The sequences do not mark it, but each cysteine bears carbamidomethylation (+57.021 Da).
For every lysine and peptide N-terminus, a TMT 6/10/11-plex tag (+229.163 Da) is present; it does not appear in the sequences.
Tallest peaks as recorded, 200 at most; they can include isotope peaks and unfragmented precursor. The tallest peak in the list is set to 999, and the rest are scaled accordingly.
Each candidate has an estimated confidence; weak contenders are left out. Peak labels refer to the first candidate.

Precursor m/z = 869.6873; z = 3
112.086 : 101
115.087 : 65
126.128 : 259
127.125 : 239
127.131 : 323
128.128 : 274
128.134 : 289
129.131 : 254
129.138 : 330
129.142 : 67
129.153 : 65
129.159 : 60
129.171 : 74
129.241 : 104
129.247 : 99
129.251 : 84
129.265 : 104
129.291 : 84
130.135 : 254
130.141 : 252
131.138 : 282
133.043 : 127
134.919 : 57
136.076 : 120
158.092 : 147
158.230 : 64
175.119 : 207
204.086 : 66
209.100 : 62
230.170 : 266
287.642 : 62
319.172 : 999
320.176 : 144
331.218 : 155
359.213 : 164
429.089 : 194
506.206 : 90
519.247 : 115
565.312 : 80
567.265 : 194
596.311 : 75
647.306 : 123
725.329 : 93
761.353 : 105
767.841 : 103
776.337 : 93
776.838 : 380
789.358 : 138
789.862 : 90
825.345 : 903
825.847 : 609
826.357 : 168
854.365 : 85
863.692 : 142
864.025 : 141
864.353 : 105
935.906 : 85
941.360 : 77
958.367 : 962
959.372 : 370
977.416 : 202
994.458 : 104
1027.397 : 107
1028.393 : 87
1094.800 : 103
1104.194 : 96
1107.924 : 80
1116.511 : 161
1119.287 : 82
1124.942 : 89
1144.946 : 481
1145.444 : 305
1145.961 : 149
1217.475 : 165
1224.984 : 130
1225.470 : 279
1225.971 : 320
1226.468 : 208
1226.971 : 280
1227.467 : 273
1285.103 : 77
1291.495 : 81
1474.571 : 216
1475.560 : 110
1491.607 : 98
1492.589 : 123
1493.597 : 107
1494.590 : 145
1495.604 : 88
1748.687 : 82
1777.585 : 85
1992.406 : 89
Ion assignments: 175.119 is y1+ +R | 319.172 is y3+ +GS | 958.367 is y9+ | 1124.942 is y21++ | 359.213 is b1+ +E | 519.247 is b2+ +C | 647.306 is b3+ +Q | 761.353 is b5+ +GG | 977.416 is b7+ +SE | 567.265 is b8++ +R | 767.841 is b12++ | 825.345 is b13++ +N(+0.98) | 1144.946 is b19++ | 158.092 is y1-NH3+ | 941.360 is y9-NH3+ | 1116.511 is b8-NH3+ | 331.218 is a1+ | 863.692 is prec-H2O+++ | 112.086 is imm(R-NH3) | 133.043 is imm(C(cam)) | 136.076 is imm(Y) | 230.170 is whole tag | 126.128 is reporter ion | 127.125 is reporter ion | 127.131 is reporter ion | 128.128 is reporter ion | 128.134 is reporter ion | 129.131 is reporter ion | 129.138 is reporter ion | 129.142 is reporter ion | 130.135 is reporter ion | 130.141 is reporter ion | 131.138 is reporter ion | 320.176 is y3+ iso1 | 825.847 is b13++ iso1 | 864.025 is prec-H2O+++ iso1 | 864.353 is prec-H2O+++ iso2 | 959.372 is y9+ iso1 | 1145.444 is b19++ iso1
Proposed peptide: ECQGGSERPCSGN(+0.98)GYCSGDGSR (fairly confident)
Modifications: deamidation on N13
Monoisotopic mass: 2606.0383 Da
Mass error: +0.7 ppm
Explained intensity: 62%
Bond coverage: 10 of 21
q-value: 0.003
Protein: Protein disulfide isomerase Creld2 (Creld2, Q4G063)
Position in protein: 136-157
Precursor neutral mass: 2606.040 Da

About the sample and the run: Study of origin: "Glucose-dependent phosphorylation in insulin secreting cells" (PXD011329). Sample organism: Rattus norvegicus. Conditions of this sample: strain: INS-1E; material: cell lysate; medium: Krebs-Ringer bicarbonate HEPES buffer; extract: TiO2 phosphopeptide-enriched; multiplexed conditions: high glucose 16.7 mM and low glucose 2.5 mM at 5, 30 and 60 min. Digested with trypsin. Spectra from LTQ Orbitrap Elite.